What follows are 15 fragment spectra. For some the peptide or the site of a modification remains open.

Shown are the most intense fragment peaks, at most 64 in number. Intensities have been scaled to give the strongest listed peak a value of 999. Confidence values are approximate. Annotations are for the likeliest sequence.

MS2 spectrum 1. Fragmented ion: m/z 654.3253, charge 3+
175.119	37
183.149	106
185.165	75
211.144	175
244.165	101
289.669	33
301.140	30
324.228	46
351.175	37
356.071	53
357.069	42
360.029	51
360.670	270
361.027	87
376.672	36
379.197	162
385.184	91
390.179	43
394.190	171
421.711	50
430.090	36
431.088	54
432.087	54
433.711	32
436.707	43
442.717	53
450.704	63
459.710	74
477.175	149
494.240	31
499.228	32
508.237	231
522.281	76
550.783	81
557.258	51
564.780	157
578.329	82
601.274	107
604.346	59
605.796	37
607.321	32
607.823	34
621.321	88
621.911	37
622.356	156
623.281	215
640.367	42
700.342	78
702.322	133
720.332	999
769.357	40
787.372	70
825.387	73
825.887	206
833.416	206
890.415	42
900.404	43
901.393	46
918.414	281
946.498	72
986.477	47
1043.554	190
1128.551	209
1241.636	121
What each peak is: [(244.165, "y2 +PK"), (623.281, "y5 +PTT(ph)"), (720.332, "y6 +P"), (360.670, "y6++"), (833.416, "y7 +L"), (946.498, "y8 +L"), (1043.554, "y9 +P"), (522.281, "y9++"), (601.274, "b5"), (301.140, "b5++"), (700.342, "b6 +V"), (787.372, "b7 +S"), (394.190, "b7++"), (918.414, "b8 +M"), (459.710, "b8++"), (508.237, "b9++ +P"), (1128.551, "b10 +L"), (564.780, "b10++"), (1241.636, "b11 +L"), (621.321, "b11++"), (622.356, "y6-H3PO4"), (702.322, "y6-H2O"), (769.357, "b7-H2O"), (385.184, "b7-H2O++"), (900.404, "b8-H2O"), (901.393, "b8-NH3"), (450.704, "b8-H2O++"), (499.228, "b9-H2O++"), (379.197, "a3"), (890.415, "a8"), (183.149, "internal PL-CO"), (211.144, "internal PL"), (324.228, "internal PLL"), (477.175, "internal PPTT(ph)")]
Sequence: KYDGHVSMPLLPPTT(ph)PK [likely]; KYDGHVSMPLLPPT(ph)TPK [long shot]
The fragments leave the site open.

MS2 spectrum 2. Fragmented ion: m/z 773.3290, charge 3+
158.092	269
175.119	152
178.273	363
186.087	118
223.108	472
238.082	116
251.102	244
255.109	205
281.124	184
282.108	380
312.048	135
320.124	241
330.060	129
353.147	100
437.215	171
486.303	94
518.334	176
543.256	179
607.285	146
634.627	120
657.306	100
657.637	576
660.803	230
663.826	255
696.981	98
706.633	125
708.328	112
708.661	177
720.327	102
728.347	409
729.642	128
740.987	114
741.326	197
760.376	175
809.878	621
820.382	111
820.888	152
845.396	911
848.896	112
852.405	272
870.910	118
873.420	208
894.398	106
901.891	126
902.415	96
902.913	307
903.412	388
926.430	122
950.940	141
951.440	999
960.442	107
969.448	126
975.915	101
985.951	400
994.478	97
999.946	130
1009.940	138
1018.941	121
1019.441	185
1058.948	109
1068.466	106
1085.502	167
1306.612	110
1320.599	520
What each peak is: [(175.119, "y1 +R"), (873.420, "y6"), (437.215, "y6++"), (1085.502, "y8 +PD"), (543.256, "y8++"), (607.285, "y9++ +Q"), (663.826, "y10++ +I"), (728.347, "y11++ +E"), (809.878, "y12++ +Y"), (845.396, "y13++ +A"), (902.415, "y14++ +N"), (950.940, "y15++ +P"), (251.102, "b2 +SY"), (158.092, "y1-NH3"), (1068.466, "y8-NH3"), (320.124, "b3-H3PO4"), (223.108, "a2")]
Sequence: SYS(ph)PNAYEIQPDYSEYRR [very likely]; S(ph)YSPNAYEIQPDYSEYRR [long shot]
The fragments leave the site open.
Modifications: phosphorylation on S3
Chemical formula: C99H141N26O37P
Stretches of unproven order: S1-Y2, P11-D12, Y13-R17

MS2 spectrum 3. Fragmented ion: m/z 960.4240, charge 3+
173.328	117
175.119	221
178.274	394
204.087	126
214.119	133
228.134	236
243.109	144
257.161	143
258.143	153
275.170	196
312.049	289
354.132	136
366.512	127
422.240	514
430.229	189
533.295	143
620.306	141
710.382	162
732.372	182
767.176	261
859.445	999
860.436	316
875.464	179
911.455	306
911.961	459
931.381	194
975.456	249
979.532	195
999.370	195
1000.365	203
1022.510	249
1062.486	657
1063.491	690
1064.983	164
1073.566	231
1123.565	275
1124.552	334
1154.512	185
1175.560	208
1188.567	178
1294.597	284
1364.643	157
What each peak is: -
Sequence: no peptide assigned

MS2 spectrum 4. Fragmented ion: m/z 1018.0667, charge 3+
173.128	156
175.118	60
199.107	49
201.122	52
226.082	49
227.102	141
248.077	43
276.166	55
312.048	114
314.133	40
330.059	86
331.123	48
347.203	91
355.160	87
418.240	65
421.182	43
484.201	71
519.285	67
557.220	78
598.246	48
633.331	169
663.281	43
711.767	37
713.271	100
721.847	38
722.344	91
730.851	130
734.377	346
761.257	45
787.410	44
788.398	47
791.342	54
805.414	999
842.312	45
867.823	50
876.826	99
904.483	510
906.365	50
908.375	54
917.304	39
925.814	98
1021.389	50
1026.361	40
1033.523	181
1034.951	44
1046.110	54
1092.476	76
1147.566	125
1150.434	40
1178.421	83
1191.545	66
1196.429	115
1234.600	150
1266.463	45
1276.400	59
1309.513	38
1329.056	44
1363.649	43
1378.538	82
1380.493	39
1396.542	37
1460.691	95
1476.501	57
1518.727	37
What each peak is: [(175.118, "y1 +R"), (276.166, "y2 +T"), (347.203, "y3 +A"), (418.240, "y4 +A"), (519.285, "y5 +T"), (633.331, "y6 +N"), (734.377, "y7 +T"), (805.414, "y8 +A"), (904.483, "y9 +V"), (1033.523, "y10 +E"), (1147.566, "y11 +N"), (1234.600, "y12 +S"), (1363.649, "y13 +E"), (1460.691, "y14 +P"), (730.851, "y14++"), (201.122, "b2 +TV"), (787.410, "y8-H2O"), (721.847, "y14-H2O++"), (722.344, "y14-NH3++"), (173.128, "a2"), (199.107, "internal PE-CO"), (227.102, "internal PE"), (314.133, "internal PES"), (331.123, "internal ESN"), (355.160, "internal PEQ"), (484.201, "internal PEQE"), (557.220, "internal PESNE"), (598.246, "internal PEQEN"), (713.271, "internal PEQEND")]
Sequence: TVPEQENDES(ph)DTS(ph)PESNEVATNTAATR [toss-up]; TVPEQENDESDT(ph)S(ph)PESNEVATNTAATR [long shot]; TVPEQENDES(ph)DT(ph)SPESNEVATNTAATR [long shot]; T(ph)VPEQENDESDTS(ph)PESNEVATNTAATR [long shot]
The fragments leave the site open.

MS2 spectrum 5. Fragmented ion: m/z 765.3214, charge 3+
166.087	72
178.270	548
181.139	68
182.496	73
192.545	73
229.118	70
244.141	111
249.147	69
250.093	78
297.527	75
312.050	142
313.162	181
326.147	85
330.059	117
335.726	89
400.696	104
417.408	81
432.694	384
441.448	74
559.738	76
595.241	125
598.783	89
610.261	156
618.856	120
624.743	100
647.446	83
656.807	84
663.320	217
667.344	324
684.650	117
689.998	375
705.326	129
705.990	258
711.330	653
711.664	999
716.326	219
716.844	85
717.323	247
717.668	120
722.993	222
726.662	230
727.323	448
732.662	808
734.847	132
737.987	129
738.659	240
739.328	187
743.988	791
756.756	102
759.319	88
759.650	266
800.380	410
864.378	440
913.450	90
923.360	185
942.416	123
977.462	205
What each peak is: -
Sequence: no reliable match

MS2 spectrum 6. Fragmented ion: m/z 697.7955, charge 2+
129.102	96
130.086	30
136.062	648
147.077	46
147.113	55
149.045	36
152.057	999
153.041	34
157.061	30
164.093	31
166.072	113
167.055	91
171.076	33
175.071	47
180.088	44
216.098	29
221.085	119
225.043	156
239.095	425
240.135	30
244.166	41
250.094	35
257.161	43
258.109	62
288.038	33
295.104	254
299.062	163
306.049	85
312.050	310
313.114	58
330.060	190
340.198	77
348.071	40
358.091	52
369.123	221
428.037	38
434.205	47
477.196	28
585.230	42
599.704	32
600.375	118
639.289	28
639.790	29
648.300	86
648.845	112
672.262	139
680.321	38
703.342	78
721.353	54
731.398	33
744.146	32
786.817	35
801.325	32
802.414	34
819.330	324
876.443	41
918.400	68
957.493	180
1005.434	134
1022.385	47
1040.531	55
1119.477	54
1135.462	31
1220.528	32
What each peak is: [(147.113, "y1 +K"), (244.166, "y2 +P"), (585.230, "y5 +SSS(ph)"), (672.262, "y6 +S"), (819.330, "y7 +F"), (918.400, "y8 +V"), (1005.434, "y9 +S"), (1119.477, "y10 +N"), (1220.528, "y11 +T"), (175.071, "b2 +SS"), (477.196, "b5 +TNS"), (129.102, "y1-H2O"), (130.086, "y1-NH3"), (721.353, "y7-H3PO4"), (801.325, "y7-H2O"), (157.061, "b2-H2O"), (258.109, "b3-H2O"), (147.077, "a2")]
Sequence: SSTNSVFSSSS(ph)PK [toss-up]; SSTNSVFSSS(ph)SPK [long shot]; SSTNSVFSS(ph)SSPK [long shot]
The fragments leave the site open.

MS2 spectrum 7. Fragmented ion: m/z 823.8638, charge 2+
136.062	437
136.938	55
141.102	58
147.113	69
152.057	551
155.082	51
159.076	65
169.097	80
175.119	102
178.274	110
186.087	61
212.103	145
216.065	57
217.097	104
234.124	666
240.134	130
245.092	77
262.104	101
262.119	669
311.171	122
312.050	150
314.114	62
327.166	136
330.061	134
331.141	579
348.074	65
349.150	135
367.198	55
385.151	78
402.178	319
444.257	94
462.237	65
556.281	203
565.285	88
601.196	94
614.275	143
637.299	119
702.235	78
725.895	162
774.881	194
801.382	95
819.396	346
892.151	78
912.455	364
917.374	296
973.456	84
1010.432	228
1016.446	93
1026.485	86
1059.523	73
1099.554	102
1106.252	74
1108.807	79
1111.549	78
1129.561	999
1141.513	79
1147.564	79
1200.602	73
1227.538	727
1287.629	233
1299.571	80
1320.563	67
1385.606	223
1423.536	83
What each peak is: [(175.119, "y1 +R"), (917.374, "y8"), (1016.446, "y9 +V"), (1227.538, "y11 +PN"), (614.275, "y11++"), (1385.606, "y13 +SA"), (262.119, "b2 +NF"), (349.150, "b3 +S"), (819.396, "y8-H3PO4"), (1129.561, "y11-H3PO4"), (565.285, "y11-H3PO4++"), (1200.602, "y12-H3PO4"), (1287.629, "y13-H3PO4"), (245.092, "b2-NH3"), (331.141, "b3-H2O"), (402.178, "b4-H2O"), (234.124, "a2"), (774.881, "p-H3PO4++"), (141.102, "internal AP-CO"), (159.076, "internal SA"), (169.097, "internal AP"), (212.103, "internal PN"), (262.104, "internal SSS"), (311.171, "internal PNV")]
Sequence: NFSAPNVS(ph)SSSNSLR [long shot]; NFSAPNVSSS(ph)SNSLR [long shot]; NFSAPNVSS(ph)SSNSLR [long shot]; NFSAPNVSSSS(ph)NSLR [long shot]
The fragments leave the site open.

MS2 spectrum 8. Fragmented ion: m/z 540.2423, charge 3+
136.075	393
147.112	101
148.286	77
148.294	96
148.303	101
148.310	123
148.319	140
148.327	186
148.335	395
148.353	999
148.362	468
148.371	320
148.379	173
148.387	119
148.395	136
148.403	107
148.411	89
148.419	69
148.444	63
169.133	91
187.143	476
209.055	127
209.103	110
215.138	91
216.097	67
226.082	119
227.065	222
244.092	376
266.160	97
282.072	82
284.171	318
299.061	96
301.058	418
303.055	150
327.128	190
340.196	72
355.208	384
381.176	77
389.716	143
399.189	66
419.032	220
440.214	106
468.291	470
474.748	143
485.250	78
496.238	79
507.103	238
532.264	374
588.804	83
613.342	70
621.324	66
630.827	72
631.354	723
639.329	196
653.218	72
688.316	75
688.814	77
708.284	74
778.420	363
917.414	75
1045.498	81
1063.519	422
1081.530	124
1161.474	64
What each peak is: [(147.112, "y1 +K"), (284.171, "y2 +H"), (355.208, "y3 +A"), (468.291, "y4 +L"), (631.354, "y5 +Y"), (778.420, "y6 +F"), (389.716, "y6++"), (688.316, "y11++"), (244.092, "b2 +DQ"), (266.160, "y2-H2O"), (474.748, "y8-H3PO4++"), (1063.519, "y9-H3PO4"), (532.264, "y9-H3PO4++"), (588.804, "y10-H3PO4++"), (639.329, "y11-H3PO4++"), (226.082, "b2-H2O"), (227.065, "b2-NH3"), (327.128, "b3-H2O"), (440.214, "b4-H2O"), (216.097, "a2"), (187.143, "internal TI-CO"), (209.103, "internal AH"), (215.138, "internal TI"), (485.250, "internal YLAH"), (136.075, "immonium Y"), (688.814, "y11++ isotope")]
Sequence: DQTIDS(ph)TFYLAHK [very likely]; DQTIDST(ph)FYLAHK [long shot]
The fragments leave the site open.
Modifications: phosphorylation on S6
Chemical formula: C69H104N17O26P
Stretches of unproven order: D1-Q2, T3-T7

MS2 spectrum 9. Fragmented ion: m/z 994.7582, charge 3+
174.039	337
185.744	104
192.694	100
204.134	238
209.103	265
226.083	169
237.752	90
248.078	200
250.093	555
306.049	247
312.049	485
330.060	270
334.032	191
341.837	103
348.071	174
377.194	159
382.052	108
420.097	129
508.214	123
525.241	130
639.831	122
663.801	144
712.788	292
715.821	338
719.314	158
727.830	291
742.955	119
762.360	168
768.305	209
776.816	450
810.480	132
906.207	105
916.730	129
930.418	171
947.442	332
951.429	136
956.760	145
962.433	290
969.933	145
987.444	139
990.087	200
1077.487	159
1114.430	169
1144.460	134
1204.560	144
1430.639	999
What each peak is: -
Sequence: unassigned

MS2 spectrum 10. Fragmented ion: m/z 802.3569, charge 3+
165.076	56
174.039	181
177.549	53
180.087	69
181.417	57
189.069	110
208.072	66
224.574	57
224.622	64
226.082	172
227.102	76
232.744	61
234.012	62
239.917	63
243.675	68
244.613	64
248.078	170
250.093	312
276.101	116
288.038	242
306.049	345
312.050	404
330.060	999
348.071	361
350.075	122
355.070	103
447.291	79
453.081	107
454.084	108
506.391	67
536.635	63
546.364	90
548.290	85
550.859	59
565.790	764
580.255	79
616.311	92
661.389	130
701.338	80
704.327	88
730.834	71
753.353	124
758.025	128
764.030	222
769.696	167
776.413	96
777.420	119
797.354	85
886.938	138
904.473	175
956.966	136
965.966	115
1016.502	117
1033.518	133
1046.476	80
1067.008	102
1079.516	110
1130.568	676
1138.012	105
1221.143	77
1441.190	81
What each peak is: [(447.291, "y4"), (546.364, "y5 +V"), (661.389, "y6 +D"), (776.413, "y7 +D"), (904.473, "y8 +Q"), (1033.518, "y9 +E"), (1130.568, "y10 +P"), (565.790, "y10++"), (616.311, "y11++ +T"), (189.069, "b2 +MG"), (276.101, "b3 +S"), (1016.502, "y9-NH3"), (886.938, "y16-H3PO4++"), (965.966, "y18-H3PO4++"), (769.696, "p-H3PO4+++")]
Sequence: MGSTSATS(ph)KENTPEQDDVATKK [toss-up]; MGSTSAT(ph)SKENTPEQDDVATKK [long shot]; MGSTSATSKENT(ph)PEQDDVATKK [long shot]; MGSTS(ph)ATSKENTPEQDDVATKK [long shot]
The fragments leave the site open.

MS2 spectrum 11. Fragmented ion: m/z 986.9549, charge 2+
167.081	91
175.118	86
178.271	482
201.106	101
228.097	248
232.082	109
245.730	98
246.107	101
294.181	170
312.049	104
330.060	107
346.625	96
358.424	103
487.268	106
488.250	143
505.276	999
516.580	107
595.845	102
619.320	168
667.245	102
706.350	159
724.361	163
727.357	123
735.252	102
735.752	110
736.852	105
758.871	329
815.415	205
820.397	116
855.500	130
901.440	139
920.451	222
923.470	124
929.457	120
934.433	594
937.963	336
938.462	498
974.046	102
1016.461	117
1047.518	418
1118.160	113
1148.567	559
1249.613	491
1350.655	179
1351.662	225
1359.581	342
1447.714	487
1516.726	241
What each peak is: [(294.181, "y2 +FK"), (505.276, "y4 +PN"), (619.320, "y5 +N"), (706.350, "y6 +S"), (820.397, "y7 +N"), (934.433, "y8 +N"), (1047.518, "y9 +I"), (1148.567, "y10 +T"), (1249.613, "y11 +T"), (1350.655, "y12 +T"), (1447.714, "y13 +P"), (724.361, "y13++"), (246.107, "b3 +GST"), (487.268, "y4-H2O"), (488.250, "y4-NH3"), (1516.726, "y14-H3PO4"), (758.871, "y14-H3PO4++"), (815.415, "y15-H3PO4++"), (228.097, "b3-H2O"), (727.357, "b8-H3PO4"), (937.963, "p-H3PO4++"), (938.462, "p-H3PO4++ isotope"), (1351.662, "y12 isotope")]
Sequence: GSTIS(ph)PTTTINNSNPNFK [near certain]
Modifications: phosphorylation on S5
Chemical formula: C80H130N23O33P
Stretches of unproven order: G1-T3, I4-S5, P15-N16, F17-K18

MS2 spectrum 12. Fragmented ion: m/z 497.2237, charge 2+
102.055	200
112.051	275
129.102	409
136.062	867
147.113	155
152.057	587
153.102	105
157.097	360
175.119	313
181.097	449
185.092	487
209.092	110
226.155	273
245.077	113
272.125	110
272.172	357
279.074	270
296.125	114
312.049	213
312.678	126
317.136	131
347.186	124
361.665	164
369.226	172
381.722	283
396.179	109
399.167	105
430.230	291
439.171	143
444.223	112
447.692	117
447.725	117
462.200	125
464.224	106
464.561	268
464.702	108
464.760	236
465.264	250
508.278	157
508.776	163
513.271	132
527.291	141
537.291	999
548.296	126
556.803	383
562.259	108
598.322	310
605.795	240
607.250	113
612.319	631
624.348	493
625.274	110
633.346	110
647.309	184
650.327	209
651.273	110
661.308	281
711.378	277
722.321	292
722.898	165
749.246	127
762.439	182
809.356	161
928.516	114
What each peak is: [(175.119, "y1 +R"), (272.172, "y2 +P"), (439.171, "y3 +S(ph)"), (625.274, "y5 +SV"), (722.321, "y6 +P"), (361.665, "y6++"), (809.356, "y7 +S"), (185.092, "b2 +SP"), (272.125, "b3 +S"), (527.291, "y5-H3PO4"), (624.348, "y6-H3PO4"), (312.678, "y6-H3PO4++"), (711.378, "y7-H3PO4"), (396.179, "y7-H2O++"), (157.097, "a2")]
Sequence: SPSPSVS(ph)PR [very likely]; SPSPS(ph)VSPR [long shot]
The fragments leave the site open.
Modifications: phosphorylation on S7
Chemical formula: C38H65N12O17P
Stretches of unproven order: S1-P2, S5-V6

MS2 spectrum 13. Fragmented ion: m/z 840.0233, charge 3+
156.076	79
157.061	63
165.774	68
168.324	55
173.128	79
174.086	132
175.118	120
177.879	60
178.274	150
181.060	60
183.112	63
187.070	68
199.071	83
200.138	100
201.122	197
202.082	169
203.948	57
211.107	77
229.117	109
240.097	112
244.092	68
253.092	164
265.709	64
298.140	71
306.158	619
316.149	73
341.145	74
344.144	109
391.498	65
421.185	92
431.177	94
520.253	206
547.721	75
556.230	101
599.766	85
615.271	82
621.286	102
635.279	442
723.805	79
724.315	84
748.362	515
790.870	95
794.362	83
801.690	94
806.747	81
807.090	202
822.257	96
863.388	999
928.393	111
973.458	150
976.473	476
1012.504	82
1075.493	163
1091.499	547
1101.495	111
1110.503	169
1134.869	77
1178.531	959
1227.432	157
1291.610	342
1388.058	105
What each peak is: [(175.118, "y1 +R"), (306.158, "y2 +M"), (421.185, "y3 +D"), (520.253, "y4 +V"), (635.279, "y5 +D"), (748.362, "y6 +L"), (863.388, "y7 +D"), (976.473, "y8 +L"), (1091.499, "y9 +D"), (1178.531, "y10 +S"), (1291.610, "y11 +L"), (1075.493, "y19++"), (202.082, "b2 +NS"), (1227.432, "b11"), (174.086, "a2"), (173.128, "internal LS-CO"), (183.112, "internal LS-H2O"), (201.122, "internal LS"), (229.117, "internal DL"), (298.140, "internal LSD-H2O"), (316.149, "internal LSD"), (344.144, "internal DLD"), (431.177, "internal SDLD")]
Sequence: NSS(ph)NSGSHTFQLSDLDLDVDMR [toss-up]; NSSNS(ph)GSHTFQLSDLDLDVDMR [long shot]; NSSNSGS(ph)HTFQLSDLDLDVDMR [long shot]; NSSNSGSHT(ph)FQLSDLDLDVDMR [long shot]
The fragments leave the site open.

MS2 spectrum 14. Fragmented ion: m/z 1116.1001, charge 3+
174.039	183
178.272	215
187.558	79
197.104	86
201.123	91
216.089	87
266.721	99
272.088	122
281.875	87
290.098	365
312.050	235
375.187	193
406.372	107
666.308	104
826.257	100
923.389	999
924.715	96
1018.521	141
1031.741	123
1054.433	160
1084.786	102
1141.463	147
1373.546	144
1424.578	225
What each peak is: -
Sequence: no confident match

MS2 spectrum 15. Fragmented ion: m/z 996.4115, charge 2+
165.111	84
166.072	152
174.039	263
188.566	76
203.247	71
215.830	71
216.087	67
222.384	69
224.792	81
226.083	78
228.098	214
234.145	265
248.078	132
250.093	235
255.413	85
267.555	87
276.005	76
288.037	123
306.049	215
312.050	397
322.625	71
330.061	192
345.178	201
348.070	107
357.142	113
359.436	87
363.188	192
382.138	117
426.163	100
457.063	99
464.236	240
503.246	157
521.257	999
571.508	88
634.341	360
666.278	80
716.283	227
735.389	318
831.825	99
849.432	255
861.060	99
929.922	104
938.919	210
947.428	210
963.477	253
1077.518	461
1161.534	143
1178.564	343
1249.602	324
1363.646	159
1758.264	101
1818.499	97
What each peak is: [(234.145, "y2 +SK"), (363.188, "y3 +E"), (464.236, "y4 +T"), (521.257, "y5 +G"), (634.341, "y6 +L"), (735.389, "y7 +T"), (849.432, "y8 +N"), (963.477, "y9 +N"), (1077.518, "y10 +N"), (1178.564, "y11 +T"), (1249.602, "y12 +A"), (1363.646, "y13 +N"), (345.178, "y3-H2O"), (503.246, "y5-H2O"), (1161.534, "y11-NH3"), (228.098, "b3-H3PO4"), (357.142, "b4-H3PO4"), (716.283, "b8-H3PO4"), (947.428, "p-H3PO4++")]
Sequence: SS(ph)AESSNATNNNTLGTESK [toss-up]; SSAES(ph)SNATNNNTLGTESK [long shot]; S(ph)SAESSNATNNNTLGTESK [long shot]; SSAESS(ph)NATNNNTLGTESK [long shot]
The fragments leave the site open.

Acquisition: The study's record names Saccharomyces cerevisiae and Homo sapiens. The mass spectrometer was Orbitrap Fusion Lumos.